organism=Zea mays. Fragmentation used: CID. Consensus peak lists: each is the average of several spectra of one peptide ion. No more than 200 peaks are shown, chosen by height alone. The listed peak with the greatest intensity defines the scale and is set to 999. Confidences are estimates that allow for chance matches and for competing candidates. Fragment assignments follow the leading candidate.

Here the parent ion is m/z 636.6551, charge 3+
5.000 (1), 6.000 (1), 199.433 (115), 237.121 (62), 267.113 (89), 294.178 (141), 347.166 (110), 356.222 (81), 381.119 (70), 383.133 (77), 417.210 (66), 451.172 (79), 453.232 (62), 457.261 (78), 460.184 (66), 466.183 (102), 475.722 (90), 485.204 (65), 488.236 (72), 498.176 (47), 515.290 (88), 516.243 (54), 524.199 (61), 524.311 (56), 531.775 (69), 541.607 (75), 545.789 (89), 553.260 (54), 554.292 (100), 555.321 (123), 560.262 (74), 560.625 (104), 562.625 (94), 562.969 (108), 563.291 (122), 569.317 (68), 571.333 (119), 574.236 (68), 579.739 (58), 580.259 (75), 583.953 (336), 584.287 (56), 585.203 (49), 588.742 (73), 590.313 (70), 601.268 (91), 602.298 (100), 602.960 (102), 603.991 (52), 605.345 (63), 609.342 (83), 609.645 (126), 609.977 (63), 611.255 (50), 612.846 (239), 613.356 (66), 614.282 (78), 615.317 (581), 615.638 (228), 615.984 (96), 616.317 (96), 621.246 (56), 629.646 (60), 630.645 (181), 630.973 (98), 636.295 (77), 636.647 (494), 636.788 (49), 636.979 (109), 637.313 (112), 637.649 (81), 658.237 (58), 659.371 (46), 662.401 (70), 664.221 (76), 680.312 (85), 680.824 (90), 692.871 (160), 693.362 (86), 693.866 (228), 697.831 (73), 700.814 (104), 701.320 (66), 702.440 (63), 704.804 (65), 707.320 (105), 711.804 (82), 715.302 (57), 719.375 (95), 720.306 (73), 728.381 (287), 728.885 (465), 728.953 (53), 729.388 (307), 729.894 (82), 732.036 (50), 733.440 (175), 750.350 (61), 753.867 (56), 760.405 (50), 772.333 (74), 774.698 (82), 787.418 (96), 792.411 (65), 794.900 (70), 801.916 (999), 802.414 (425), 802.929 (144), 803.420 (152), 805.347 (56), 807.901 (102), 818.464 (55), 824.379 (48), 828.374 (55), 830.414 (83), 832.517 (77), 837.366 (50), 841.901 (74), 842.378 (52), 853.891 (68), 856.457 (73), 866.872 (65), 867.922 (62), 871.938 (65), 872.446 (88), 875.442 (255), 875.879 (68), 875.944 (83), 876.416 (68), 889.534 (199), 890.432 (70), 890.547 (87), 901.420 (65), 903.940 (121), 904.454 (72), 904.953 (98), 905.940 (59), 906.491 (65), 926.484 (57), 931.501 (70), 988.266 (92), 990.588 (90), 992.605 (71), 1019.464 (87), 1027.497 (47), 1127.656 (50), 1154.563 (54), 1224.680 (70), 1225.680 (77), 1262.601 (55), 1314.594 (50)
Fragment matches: y2 = 294.178, internal AC(+57.02)PH = 466.183, b5 = 524.199, y11-H2O++ = 555.321, internal PHTGVA = 563.291, y16+++ = 583.953, y16+++ isotope = 584.287, y17+++ = 602.960, y12++ = 612.846, y12++ isotope = 613.356, precursor-CH4SO+++ = 615.317, precursor-H2O+++ = 630.645, precursor-H2O+++ isotope = 630.973, precursor+++ = 636.647, precursor+++ isotope = 636.979, precursor+++ 2nd isotope = 637.313, precursor+++ 3rd isotope = 637.649, y6 = 662.401, b13++ = 680.312, b13++ isotope = 680.824, y13++ = 692.871, y13++ isotope = 693.362, y14-H2O++ = 719.375, y14++ = 728.381, y14++ isotope = 728.885, y14++ 2nd isotope = 729.388, y14++ 3rd isotope = 729.894, y7 = 733.440, y15++ = 801.916, y15++ isotope = 802.414, y15++ 2nd isotope = 802.929, y15++ 3rd isotope = 803.420, b16++ = 807.901, y8 = 832.517, y17-CH4SO++ = 871.938, b17-H2O++ = 872.446, y16++ = 875.442, y16++ isotope = 875.944, y9 = 889.534, y9 isotope = 890.547, y17++ = 903.940, y17++ isotope = 904.454, y17++ 2nd isotope = 904.953, y10 = 990.588, y11 = 1127.656, y12 = 1224.680, y12 isotope = 1225.680
Ranking:
1) TGM(+15.99)FAC(+57.02)PHTGVALAALFK 0.99
Modifications: oxidation on M3 and carbamidomethylation on C6; Molecular formula: C86H134N22O23S2; Monoisotopic mass: 1906.9434 Da; Explained intensity: 52%; Bonds covered: 14 of 17; Order not fixed by the main ion series: A14-L16, F17-K18